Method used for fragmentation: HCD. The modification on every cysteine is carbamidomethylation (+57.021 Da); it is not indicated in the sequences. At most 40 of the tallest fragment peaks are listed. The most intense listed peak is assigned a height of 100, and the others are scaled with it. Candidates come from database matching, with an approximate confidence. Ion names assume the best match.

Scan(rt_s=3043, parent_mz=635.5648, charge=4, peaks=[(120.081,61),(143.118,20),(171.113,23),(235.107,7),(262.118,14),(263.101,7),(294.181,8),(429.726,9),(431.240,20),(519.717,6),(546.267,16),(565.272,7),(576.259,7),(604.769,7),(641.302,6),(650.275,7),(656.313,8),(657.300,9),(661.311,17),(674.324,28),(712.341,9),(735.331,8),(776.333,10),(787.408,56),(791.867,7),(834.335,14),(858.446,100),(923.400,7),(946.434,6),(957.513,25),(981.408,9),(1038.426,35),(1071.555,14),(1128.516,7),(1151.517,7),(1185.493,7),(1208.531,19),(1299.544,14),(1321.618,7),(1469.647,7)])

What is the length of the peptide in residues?
Residues: 23.

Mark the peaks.
ion	m/z
Imm-F	120.081
a2	143.118
b2	171.113
int. FD-CO	235.107
int. FN	262.118
int. FD	263.101
y2	294.181
y7^2+	429.726
y3	431.240
y4	546.267
y5-H2O	656.313
y5-NH3	657.300
b13^2+	661.311
y5	674.324
y6	787.408
b15^2+	791.867
y7	858.446
y8	957.513
y9	1071.555
y20^2+	1128.516
b13	1321.618

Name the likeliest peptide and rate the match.
IGIGFGDRGDAFDFNVALQDHFK (firm)